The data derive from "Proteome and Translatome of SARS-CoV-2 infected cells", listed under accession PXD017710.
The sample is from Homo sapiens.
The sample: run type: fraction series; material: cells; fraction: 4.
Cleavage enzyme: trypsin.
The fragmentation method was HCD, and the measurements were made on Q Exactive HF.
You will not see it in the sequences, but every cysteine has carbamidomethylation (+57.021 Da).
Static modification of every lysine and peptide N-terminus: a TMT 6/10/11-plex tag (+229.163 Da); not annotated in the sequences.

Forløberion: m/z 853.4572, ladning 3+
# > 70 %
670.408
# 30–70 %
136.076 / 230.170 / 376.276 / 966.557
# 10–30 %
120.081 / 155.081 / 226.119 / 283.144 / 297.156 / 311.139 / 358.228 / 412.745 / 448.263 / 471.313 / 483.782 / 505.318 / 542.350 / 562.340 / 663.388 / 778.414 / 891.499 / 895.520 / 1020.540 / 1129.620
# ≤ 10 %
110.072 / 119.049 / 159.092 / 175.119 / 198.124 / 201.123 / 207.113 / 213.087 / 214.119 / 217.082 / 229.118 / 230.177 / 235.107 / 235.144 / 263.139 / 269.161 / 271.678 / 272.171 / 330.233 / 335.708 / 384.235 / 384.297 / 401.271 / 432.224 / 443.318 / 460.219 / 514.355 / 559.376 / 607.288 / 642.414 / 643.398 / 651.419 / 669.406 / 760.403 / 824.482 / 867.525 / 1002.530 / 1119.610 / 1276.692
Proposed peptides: {"QIAQPGAAYFYVELDTGEK": "99%"}
PTMs: only the fixed ones | Molecular formula: C112[13C]8H182N24[15N]2O35 | Theoretical neutral mass: 2557.3470 Da | Backbone bonds with an ion: 17 of 18 | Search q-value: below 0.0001 | Protein match: CWF19-like protein 1 (CWF19L1, Q69YN2) | Residues: 458-476 | Order not fixed by the main ion series: P5-G6
Explained peaks: y1 (376.276) | y2 (505.318) | y3 (562.340) | y4 (663.388) | y5 (778.414) | y6 (891.499) | y7 (1020.540) | y8 (1119.610) | b1 (358.228) | b2 (471.313) | b3 (542.350) | b4 (670.408) | b6 (824.482) | b7 (895.520) | b8 (966.557) | b9 (1129.620) | b10 (1276.692) | y5-H2O (760.403) | y7-H2O (1002.530) | a1 (330.233) | a2 (443.318) | a3 (514.355) | a4 (642.414) | a7 (867.525) | internal PG (155.081) | internal QP-CO (198.124) | internal VE-CO (201.123) | internal AY-CO (207.113) | internal DT (217.082) | internal QP (226.119) | internal VE (229.118) | internal AY (235.107) | internal YV-CO (235.144) | internal YV (263.139) | internal YF-CO (283.144) | internal AQP (297.156) | internal YF (311.139) | internal PGAAY (460.219) | internal PGAAYF (607.288) | imm(F) (120.081) | imm(Y) (136.076) | cleaved tag (230.170)